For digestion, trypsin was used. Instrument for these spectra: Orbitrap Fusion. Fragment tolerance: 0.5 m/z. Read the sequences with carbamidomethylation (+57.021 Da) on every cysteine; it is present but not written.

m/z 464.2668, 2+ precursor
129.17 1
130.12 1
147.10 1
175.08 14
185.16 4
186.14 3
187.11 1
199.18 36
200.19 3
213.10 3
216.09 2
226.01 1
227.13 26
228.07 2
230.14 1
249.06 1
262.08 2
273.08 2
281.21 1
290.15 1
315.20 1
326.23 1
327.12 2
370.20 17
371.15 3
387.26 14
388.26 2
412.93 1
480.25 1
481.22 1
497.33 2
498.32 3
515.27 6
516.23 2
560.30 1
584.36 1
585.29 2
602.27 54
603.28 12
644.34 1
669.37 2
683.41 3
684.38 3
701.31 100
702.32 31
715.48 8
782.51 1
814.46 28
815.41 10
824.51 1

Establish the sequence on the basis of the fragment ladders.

The precursor at m/z 464.2668, charge 2+, has a neutral mass of 926.519 Da.

Series: y; read from: C-terminus; start: water plus a proton (19.018):
y1 175.08: +156.06 = R
y2 290.15: +115.07 = D
y3 387.26: +97.11 = P
y4 515.27: +128.01 = K/Q
y5 602.27: +87.00 = S
y6 701.31: +99.04 = V
y7 814.46: +113.15 = L/I
Remainder from the last y ion to MH+: 113.07 = L/I

With a calculated mass of 926.519 Da, ILVSQPDR is the matched peptide. The masses do not tell L from I or K from Q, so that choice is not read from the ladders.

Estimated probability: 0.99
Peak annotations: 175.08 is y1, 290.15 is y2, 387.26 is y3, 515.27 is y4, 602.27 is y5, 701.31 is y6, 814.46 is y7, 227.13 is b2, 370.20 is y3-NH3, 498.32 is y4-NH3, 585.29 is y5-NH3, 683.41 is y6-H2O, 684.38 is y6-NH3, 199.18 is a2, 371.15 is y3-NH3+i, 388.26 is y3+i, 516.23 is y4+i, 603.28 is y5+i, 702.32 is y6+i, 815.41 is y7+i